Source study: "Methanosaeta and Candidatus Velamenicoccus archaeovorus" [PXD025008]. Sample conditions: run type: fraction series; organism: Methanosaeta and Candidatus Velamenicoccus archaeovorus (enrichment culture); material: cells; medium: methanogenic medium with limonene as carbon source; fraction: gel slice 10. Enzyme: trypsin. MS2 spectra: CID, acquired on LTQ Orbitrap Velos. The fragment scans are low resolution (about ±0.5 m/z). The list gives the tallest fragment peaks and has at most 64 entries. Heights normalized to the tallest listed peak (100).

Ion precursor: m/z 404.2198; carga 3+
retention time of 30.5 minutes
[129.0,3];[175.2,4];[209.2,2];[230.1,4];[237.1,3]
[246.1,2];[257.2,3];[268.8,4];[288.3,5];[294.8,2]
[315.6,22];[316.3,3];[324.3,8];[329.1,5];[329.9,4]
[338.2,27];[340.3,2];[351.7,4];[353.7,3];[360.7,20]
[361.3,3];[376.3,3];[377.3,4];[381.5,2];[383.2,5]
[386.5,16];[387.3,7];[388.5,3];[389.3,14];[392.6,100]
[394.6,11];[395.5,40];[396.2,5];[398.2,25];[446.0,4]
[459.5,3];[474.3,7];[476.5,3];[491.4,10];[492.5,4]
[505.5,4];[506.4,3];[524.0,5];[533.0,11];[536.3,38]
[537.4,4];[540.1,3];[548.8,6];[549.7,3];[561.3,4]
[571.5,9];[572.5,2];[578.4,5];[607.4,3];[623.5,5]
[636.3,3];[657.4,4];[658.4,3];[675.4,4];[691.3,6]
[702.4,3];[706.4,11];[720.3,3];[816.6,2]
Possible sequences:
1) KTFNPSFIEK | 99%
Modifications: none
Elemental formula: C57H87N13O16
Monoisotopic mass: 1209.6394 Da
Error: -1.5 ppm
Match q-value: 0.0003
Residues whose order the peaks leave open: K1-T2, I8-K10
Ions assigned:
[129.0,3] = n/a;[175.2,4] = n/a;[209.2,2] = n/a;[230.1,4] = b2;[237.1,3] = n/a
[246.1,2] = n/a;[257.2,3] = n/a;[268.8,4] = n/a;[288.3,5] = n/a;[294.8,2] = n/a
[315.6,22] = n/a;[316.3,3] = n/a;[324.3,8] = n/a;[329.1,5] = n/a;[329.9,4] = n/a
[338.2,27] = b6 2+;[340.3,2] = n/a;[351.7,4] = n/a;[353.7,3] = n/a;[360.7,20] = y6 2+
[361.3,3] = n/a;[376.3,3] = n/a;[377.3,4] = b3;[381.5,2] = n/a;[383.2,5] = n/a
[386.5,16] = n/a;[387.3,7] = n/a;[388.5,3] = n/a;[389.3,14] = y3;[392.6,100] = n/a
[394.6,11] = n/a;[395.5,40] = n/a;[396.2,5] = n/a;[398.2,25] = parent-H2O 3+;[446.0,4] = n/a
[459.5,3] = n/a;[474.3,7] = n/a;[476.5,3] = n/a;[491.4,10] = b4 or y8 2+;[492.5,4] = n/a
[505.5,4] = n/a;[506.4,3] = n/a;[524.0,5] = n/a;[533.0,11] = b9 2+ or y9-H2O 2+;[536.3,38] = y4
[537.4,4] = y4 isotope;[540.1,3] = n/a;[548.8,6] = n/a;[549.7,3] = n/a;[561.3,4] = n/a
[571.5,9] = n/a;[572.5,2] = n/a;[578.4,5] = n/a;[607.4,3] = n/a;[623.5,5] = y5
[636.3,3] = n/a;[657.4,4] = n/a;[658.4,3] = n/a;[675.4,4] = b6;[691.3,6] = n/a
[702.4,3] = n/a;[706.4,11] = n/a;[720.3,3] = y6;[816.6,2] = n/a